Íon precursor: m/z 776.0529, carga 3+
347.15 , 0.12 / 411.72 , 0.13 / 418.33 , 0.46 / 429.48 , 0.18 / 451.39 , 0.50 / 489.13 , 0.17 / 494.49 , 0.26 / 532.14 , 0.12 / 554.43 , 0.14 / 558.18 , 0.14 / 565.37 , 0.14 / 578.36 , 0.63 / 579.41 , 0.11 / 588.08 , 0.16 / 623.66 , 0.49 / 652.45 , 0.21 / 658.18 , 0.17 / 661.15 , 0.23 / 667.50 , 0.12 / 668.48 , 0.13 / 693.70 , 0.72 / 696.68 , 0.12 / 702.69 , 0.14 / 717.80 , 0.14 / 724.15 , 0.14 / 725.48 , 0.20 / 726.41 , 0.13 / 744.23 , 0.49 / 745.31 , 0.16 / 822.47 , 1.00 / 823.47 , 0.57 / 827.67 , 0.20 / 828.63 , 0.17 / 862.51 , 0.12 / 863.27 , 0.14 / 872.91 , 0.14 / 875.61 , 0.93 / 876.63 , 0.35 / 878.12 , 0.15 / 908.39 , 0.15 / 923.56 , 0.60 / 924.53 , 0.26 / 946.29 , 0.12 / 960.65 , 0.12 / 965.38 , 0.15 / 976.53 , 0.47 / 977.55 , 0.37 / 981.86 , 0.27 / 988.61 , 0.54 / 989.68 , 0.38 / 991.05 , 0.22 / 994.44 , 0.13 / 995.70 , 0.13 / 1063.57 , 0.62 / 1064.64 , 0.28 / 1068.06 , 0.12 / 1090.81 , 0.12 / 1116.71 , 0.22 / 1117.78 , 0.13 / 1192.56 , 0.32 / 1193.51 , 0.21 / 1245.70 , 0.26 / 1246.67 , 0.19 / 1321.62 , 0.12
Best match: (+304.21)-LC(+57.02)PSLLQESATPC(+57.02)AFGDR (99%)
Mods: an iTRAQ 8-plex tag on the N-terminus, carbamidomethylation on C2 and carbamidomethylation on C13 | Monoisotopic mass: 2325.1400 Da | Precursor error: -1.3 ppm | Matched intensity: 45%
What each peak is:
y3	347.15
y5	565.37
y6	725.48
y7	822.47
y7++	411.72
y8	923.56
y9	994.44
b1	418.33
b2	578.36
b6	988.61
b7	1116.71
b8	1245.70
b10++	702.69
y12-NH3	1321.62
b10-H2O++	693.70
b11-H2O++	744.23
a6	960.65
b2 iso1	579.41
y7 iso1	823.47
y8 iso1	924.53
b6 iso1	989.68
b7 iso1	1117.78
b8 iso1	1246.67

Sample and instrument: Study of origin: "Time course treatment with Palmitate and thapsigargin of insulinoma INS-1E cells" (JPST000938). Sampled organism(s): Rattus rattus. Sample details: material: INS-1E insulinoma cells; strain: INS-1E. For digestion, trypsin was used. Instrument used: LTQ Orbitrap Velos. Fragmentation used: CID. Fragment masses are of low resolution, good to about 0.5 m/z.